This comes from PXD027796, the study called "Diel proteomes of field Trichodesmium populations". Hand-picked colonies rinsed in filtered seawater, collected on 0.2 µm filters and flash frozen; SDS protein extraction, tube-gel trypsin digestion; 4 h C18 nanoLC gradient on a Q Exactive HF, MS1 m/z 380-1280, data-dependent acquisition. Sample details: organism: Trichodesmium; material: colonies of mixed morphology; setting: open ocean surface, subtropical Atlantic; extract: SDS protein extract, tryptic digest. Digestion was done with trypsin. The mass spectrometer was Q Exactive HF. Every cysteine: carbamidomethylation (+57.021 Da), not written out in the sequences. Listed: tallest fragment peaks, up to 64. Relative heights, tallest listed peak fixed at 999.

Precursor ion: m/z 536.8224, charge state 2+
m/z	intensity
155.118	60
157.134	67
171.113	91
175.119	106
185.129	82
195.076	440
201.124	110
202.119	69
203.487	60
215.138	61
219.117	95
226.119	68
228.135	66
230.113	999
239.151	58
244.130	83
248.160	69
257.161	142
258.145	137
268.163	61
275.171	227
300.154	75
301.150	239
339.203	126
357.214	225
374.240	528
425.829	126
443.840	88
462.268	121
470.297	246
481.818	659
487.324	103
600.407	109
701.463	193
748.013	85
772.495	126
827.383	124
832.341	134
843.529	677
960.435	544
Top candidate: TQAATLIVQK
Est. probability: 99%
Competing matches: none
PTMs: none
Chemical formula: C47H85N13O15
Calculated monoisotopic mass: 1071.6288 Da
Mass error: +1.3 ppm
Share of listed intensity explained: 53%
Backbone bonds with an ion: 6 of 9
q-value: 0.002
Observed mass: 1071.630 Da
Order not fixed by the main ion series: T1-Q2, A4-T5, Q9-K10
Labelled peaks: 202.119 [a2]; 215.138 [int(TL)]; 226.119 [int(AAT-H2O)]; 228.135 [int(VQ)]; 230.113 [b2]; 244.130 [int(AAT)]; 257.161 [y2-H2O]; 258.145 [y2-NH3]; 275.171 [y2]; 301.150 [b3]; 357.214 [y3-NH3]; 374.240 [y3]; 470.297 [y4-NH3]; 487.324 [y4]; 600.407 [y5]; 772.495 [y7]; 843.529 [y8]